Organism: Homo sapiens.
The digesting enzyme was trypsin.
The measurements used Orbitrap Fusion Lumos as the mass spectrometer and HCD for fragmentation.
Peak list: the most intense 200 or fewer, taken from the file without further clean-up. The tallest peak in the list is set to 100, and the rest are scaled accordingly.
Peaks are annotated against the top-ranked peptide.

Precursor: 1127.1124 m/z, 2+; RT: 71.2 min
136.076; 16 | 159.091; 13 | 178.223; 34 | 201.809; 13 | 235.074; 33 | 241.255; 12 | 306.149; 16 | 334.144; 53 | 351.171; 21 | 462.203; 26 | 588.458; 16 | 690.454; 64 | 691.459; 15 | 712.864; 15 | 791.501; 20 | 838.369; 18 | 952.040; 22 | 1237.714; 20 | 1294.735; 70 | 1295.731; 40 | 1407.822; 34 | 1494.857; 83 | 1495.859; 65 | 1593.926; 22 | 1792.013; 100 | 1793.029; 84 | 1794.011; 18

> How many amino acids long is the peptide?
It contains 21 residues.

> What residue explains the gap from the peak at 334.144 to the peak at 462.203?
Observed 128.059, residue mass 128.059, matched to glutamine (Q).

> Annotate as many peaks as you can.
690.454 y6, 791.501 y7 +T, 1237.714 y11, 1294.735 y12 +G, 1407.822 y13 +L, 1494.857 y14 +S, 1593.926 y15 +V, 1792.013 y17 +PT, 235.074 b2 +M(ox)S, 334.144 b3 +V, 462.203 b4 +Q, 952.040 y18-NH3 2+, 306.149 a3, 691.459 y6 13C, 1295.731 y12 13C, 1495.859 y14 13C, 1793.029 y17 13C

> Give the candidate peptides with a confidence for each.
M(ox)SVQPTVSLGGFEITPPVVLR(+10)
Posterior probability: 99%

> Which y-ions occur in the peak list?
y6, y7, y11, y12, y13, y14, y15 and y17.

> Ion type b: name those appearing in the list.
b2, b3 and b4.